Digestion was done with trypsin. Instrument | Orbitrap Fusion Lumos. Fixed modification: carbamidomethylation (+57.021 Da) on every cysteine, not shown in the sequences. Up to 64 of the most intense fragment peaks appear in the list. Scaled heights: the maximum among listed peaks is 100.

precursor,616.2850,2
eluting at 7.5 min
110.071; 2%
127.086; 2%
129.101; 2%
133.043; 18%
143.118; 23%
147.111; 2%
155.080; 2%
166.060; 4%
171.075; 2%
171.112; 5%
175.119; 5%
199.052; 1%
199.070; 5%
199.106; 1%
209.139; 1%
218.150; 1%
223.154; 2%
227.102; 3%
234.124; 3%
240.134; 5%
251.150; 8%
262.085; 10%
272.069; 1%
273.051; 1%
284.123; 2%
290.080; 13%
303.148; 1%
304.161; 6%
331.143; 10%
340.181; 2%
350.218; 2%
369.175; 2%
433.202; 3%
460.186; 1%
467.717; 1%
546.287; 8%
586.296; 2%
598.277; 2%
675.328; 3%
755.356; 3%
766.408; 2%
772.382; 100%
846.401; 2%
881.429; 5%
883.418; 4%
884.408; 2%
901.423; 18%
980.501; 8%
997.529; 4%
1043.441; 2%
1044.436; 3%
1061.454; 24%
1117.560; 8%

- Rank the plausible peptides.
  GICEPELEER [secure]

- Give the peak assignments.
  133.043 -> immonium C(cam) | 143.118 -> a2 | 171.112 -> b2 | 175.119 -> y1 | 199.106 -> EP-CO internal | 227.102 -> EP internal | 262.085 -> CE-CO internal | 272.069 -> CE-H2O internal | 290.080 -> CE internal | 303.148 -> a3 | 304.161 -> y2 | 331.143 -> b3 | 433.202 -> y3 | 460.186 -> b4 | 546.287 -> y4 | 675.328 -> y5 | 755.356 -> y6-NH3 | 772.382 -> y6 | 883.418 -> y7-H2O | 901.423 -> y7 | 1043.441 -> y8-H2O | 1044.436 -> y8-NH3 | 1061.454 -> y8

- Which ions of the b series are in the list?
  b2, b3 and b4.

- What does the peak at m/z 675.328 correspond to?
  What appears at m/z 675.328 is y5, namely the last 5 residues (ELEER), charge 1+.